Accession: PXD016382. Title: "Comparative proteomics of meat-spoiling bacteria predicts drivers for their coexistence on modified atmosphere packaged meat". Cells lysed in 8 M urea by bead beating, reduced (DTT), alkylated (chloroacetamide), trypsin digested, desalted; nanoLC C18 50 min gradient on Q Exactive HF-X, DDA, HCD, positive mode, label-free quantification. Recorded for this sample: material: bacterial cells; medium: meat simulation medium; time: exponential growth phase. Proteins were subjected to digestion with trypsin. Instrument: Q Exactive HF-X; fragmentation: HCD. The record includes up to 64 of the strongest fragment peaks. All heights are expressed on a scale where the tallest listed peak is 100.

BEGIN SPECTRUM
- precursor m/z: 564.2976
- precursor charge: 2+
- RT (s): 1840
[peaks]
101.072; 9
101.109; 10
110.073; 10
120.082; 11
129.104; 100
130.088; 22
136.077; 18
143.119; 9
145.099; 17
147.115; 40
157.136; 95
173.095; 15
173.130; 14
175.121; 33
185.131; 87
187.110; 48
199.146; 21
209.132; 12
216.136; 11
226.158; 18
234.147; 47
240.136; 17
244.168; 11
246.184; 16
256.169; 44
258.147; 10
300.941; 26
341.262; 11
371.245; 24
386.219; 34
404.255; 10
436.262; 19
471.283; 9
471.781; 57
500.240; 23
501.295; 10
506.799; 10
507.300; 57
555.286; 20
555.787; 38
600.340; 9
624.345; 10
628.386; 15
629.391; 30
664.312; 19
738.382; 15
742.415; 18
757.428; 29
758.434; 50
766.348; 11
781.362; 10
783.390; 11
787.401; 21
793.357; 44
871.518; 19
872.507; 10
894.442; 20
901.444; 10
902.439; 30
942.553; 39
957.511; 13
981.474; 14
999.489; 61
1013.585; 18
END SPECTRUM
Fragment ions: 147.115 is y1 +K, 234.147 is y2 +S, 404.255 is y4 +GI, 624.345 is y6 +GY, 787.401 is y7 +Y, 902.439 is y8 +D, 999.489 is y9 +P, 500.240 is y9^2+, 226.158 is b2 +KP, 781.362 is b7, 894.442 is b8 +I, 981.474 is b9 +S, 129.104 is y1-H2O, 130.088 is y1-NH3, 216.136 is y2-H2O, 209.132 is b2-NH3, 101.109 is a1, 555.286 is precursor-H2O^2+, 555.787 is precursor-NH3^2+, 240.136 is internal-GIS-H2O, 258.147 is internal-GIS, 136.077 is imm. Y
Putative peptide: KPDYGYGISK (very strong)
Mods: none
Formula: C52H78N12O16
Monoisotopic mass: 1126.5659 Da
Backbone bonds with an ion: 8 of 9
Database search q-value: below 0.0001